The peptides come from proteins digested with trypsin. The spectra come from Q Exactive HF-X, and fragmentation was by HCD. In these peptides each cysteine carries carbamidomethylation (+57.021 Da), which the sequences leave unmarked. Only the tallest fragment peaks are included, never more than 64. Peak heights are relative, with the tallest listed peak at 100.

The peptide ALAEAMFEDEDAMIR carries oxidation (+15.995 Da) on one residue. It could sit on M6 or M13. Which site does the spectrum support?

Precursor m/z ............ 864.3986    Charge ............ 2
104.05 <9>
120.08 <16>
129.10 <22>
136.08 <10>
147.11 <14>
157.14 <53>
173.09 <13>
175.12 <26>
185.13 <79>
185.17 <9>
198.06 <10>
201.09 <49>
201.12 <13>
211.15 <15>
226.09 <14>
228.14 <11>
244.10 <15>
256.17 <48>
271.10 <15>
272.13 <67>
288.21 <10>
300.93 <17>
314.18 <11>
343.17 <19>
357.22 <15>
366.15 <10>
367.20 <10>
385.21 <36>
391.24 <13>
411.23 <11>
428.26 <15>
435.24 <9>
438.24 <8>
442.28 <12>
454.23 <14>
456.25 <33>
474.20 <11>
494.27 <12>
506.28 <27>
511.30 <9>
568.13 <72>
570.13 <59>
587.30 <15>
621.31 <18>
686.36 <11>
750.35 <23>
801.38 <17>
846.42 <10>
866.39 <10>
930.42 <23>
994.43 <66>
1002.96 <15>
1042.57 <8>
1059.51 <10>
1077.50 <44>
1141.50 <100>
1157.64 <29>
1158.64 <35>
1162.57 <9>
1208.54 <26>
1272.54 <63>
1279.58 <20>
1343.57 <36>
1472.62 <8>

Putting the modification on M13 matches y(4) at 506.28, y(5) at 621.31 and y(9) at 1141.50; putting it on M6 does not. Site: M13. Peptide: ALAEAMFEDEDAM[+15.9949]IR.

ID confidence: very high
Fragment matches: imm. M (104.05), imm. F (120.08), a(2) (157.14), int(AE-CO) (173.09), y(1) (175.12), b(2) (185.13), int(AE) (201.09), b(3) (256.17), int(AEA) (272.13), y(2) (288.21), int(LAE) (314.18), a(4) (357.22), b(4)-H2O (367.20), b(4) (385.21), a(5) (428.26), y(3) (435.24), b(5)-H2O (438.24), y(4)-CH4SO (442.28), b(5) (456.25), y(4) (506.28), b(6) (587.30), y(5) (621.31), y(6)-CH4SO (686.36), y(6) (750.35), y(7)-CH4SO (801.38), y(8)-CH4SO (930.42), y(8) (994.43), y(9)-CH4SO (1077.50), y(9) (1141.50), y(10)-CH4SO (1208.54), y(10) (1272.54), y(11)-CH4SO (1279.58), y(11) (1343.57), y(12) (1472.62)